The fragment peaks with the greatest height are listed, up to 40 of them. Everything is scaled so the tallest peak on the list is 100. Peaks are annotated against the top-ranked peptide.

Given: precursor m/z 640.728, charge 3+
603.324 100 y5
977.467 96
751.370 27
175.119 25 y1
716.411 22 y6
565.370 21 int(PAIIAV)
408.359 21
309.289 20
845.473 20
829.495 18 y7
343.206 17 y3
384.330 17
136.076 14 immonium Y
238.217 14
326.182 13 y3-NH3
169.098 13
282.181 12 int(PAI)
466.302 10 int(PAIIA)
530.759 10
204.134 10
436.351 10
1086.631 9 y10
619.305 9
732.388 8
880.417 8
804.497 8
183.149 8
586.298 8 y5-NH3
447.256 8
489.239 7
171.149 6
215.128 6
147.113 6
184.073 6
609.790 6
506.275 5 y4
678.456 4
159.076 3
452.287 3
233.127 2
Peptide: GVPAIIAVLGSILLPYPAR, 0.90
PTMs: none
Monoisotopic mass: 1919.1608 Da
Share of listed intensity explained: 44%
Backbone bonds with an ion: 7 of 18
Protein match: Probable methyltransferase PMT14 (At4g18030, Q94EJ6)
Species: Arabidopsis thaliana
Observed mass: 1919.162 Da
Order taken from the database: G1-L9, G10-I12, P17-A18

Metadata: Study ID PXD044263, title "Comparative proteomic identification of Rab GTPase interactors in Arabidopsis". The sample is from Arabidopsis thaliana. Conditions of this sample: strain: Col-0; material: roots; treatment: naphthyl acetic acid; dose: 5 µM; time: 3 days after treatment (17 days growth); medium: 0.3x Murashige and Skoog, 1% sucrose, liquid; extract: anti-GFP co-immunoprecipitation of crosslinked microsomes. Proteolytic enzyme: trypsin. Instrument: Q Exactive.